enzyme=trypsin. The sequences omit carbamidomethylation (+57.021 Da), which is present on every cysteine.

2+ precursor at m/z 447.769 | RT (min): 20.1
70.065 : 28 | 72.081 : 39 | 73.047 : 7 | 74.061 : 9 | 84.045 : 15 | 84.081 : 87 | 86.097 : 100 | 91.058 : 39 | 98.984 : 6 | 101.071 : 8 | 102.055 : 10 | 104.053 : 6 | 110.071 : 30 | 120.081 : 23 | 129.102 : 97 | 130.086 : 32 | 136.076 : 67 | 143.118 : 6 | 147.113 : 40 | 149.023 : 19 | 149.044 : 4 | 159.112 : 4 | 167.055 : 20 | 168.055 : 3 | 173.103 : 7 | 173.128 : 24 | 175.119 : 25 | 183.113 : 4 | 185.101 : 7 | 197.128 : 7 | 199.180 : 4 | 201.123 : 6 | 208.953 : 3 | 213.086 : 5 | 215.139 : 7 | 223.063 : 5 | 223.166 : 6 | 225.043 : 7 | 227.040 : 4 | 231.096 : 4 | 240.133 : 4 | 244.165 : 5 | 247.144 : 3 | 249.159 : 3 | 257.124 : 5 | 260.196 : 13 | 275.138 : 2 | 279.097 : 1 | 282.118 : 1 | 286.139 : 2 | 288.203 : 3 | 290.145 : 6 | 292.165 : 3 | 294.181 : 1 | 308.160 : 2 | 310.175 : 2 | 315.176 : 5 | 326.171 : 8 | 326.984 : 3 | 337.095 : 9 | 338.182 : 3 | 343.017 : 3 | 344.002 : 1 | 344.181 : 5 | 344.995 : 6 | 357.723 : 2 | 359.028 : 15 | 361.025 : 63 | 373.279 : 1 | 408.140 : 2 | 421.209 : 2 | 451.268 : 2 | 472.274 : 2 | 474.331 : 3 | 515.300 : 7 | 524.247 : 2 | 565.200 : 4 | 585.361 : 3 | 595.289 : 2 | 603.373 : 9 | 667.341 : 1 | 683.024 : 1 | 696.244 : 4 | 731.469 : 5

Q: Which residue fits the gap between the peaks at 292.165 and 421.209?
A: Gap 129.044: glutamate (E), residue mass 129.043.

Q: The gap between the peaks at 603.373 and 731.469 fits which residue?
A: That is a gap of 128.096, so it matches lysine (K) (residue mass 128.095).

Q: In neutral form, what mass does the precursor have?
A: 893.523 Da, obtained as 2 × (m/z − 1.00728).

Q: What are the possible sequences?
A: YKETIIK, probability 0.99

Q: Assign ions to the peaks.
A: 74.061 (imm(T)) | 84.045 (imm(E-H2O)) | 84.081 (imm(K-NH3)) | 86.097 (imm(L/I)) | 102.055 (imm(E)) | 129.102 (y1-H2O) | 130.086 (y1-NH3) | 136.076 (imm(Y)) | 147.113 (y1) | 260.196 (y2) | 275.138 (b2-NH3) | 292.165 (b2) | 326.171 (internal-ETI-H2O) | 344.181 (internal-ETI) | 357.723 (y6-NH3(2+)) | 373.279 (y3) | 421.209 (b3) | 472.274 (internal-KETI) | 474.331 (y4) | 585.361 (y5-H2O) | 603.373 (y5) | 731.469 (y6)

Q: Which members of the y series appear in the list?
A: y1, y2, y3, y4, y5 and y6.

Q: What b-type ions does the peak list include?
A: b2 and b3.

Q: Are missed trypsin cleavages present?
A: 1, namely after K2.

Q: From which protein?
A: Saposin B-type domain-containing protein (G4VHH1), residues 145 to 151.